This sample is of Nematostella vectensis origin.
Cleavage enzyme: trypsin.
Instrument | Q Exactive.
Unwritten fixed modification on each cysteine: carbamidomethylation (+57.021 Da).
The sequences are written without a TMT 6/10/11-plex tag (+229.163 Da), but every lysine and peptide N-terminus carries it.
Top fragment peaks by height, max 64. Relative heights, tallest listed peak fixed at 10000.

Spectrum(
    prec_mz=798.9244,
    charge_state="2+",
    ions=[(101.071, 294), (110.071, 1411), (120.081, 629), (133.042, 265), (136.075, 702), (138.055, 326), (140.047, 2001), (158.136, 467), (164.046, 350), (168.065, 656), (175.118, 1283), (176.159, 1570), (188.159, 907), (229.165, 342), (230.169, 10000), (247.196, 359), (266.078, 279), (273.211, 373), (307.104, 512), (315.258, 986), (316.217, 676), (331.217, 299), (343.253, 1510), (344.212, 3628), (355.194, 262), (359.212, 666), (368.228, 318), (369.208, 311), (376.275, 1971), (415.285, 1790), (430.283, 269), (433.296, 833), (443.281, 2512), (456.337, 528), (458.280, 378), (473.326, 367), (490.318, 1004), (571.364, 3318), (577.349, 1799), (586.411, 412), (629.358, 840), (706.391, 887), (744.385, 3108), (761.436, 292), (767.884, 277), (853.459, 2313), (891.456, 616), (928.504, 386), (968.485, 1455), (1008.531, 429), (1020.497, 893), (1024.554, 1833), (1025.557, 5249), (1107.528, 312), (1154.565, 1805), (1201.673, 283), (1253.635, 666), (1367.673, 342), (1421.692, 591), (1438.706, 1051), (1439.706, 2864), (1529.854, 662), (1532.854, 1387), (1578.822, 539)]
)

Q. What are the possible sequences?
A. NVWDFESGGK, 0.99

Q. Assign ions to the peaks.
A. F immonium = 120.081, tag ion = 230.169, a1 = 316.217, b1 = 344.212, y1 = 376.275, a2 = 415.285, y2 = 433.296, b2 = 443.281, y3 = 490.318, y4 = 577.349, b3 = 629.358, y5 = 706.391, b4 = 744.385, y6 = 853.459, b5 = 891.456, y7 = 968.485, b6 = 1020.497, b7 = 1107.528, y8 = 1154.565, y9 = 1253.635

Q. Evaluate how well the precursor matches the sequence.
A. Theoretical m/z = 798.9248, thus error = -0.4 ppm.

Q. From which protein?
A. Uncharacterized protein (NEMVEDRAFT_v1g220085, A7SZS3), residues 520 to 529.

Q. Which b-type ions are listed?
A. b1, b2, b3, b4, b5, b6 and b7.